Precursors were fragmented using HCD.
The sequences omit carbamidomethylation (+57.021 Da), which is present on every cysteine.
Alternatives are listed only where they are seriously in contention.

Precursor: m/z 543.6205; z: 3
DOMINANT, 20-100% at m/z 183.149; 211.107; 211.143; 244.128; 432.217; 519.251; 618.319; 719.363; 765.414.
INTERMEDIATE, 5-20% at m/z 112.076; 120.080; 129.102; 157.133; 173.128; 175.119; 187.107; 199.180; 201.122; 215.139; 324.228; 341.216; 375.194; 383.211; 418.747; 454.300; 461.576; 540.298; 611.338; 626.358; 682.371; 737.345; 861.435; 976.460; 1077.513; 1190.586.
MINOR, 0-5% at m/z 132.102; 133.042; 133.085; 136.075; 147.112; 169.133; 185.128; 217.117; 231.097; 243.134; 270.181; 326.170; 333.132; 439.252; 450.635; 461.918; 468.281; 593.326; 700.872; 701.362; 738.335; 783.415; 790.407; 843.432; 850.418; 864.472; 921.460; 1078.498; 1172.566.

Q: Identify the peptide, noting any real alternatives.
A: [+42.0106]-SVPLLTDAATVSGAER
Est. probability: 0.99

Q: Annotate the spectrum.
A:
y_5: 519.251
int PL: 211.143
y_6: 618.319
y_4: 432.217
int PL-CO: 183.149
int AAT: 244.128
b_2-H2O: 211.107
y_7: 719.363
y_11: 1077.513
y_1: 175.119
a_2: 201.122
y_12: 1190.586
int PLLTD: 540.298
y_9: 861.435
int PLL: 324.228
y_10: 976.460
int PLLTDA: 611.338
int VS: 187.107
int LT: 215.139
y_3: 375.194
b_3: 326.170
y_7-H2O: 701.362
y_8: 790.407
y_14²⁺: 700.872
y_9-H2O: 843.432
b_4: 439.252
y_12-H2O: 1172.566

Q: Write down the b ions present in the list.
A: b3 and b4.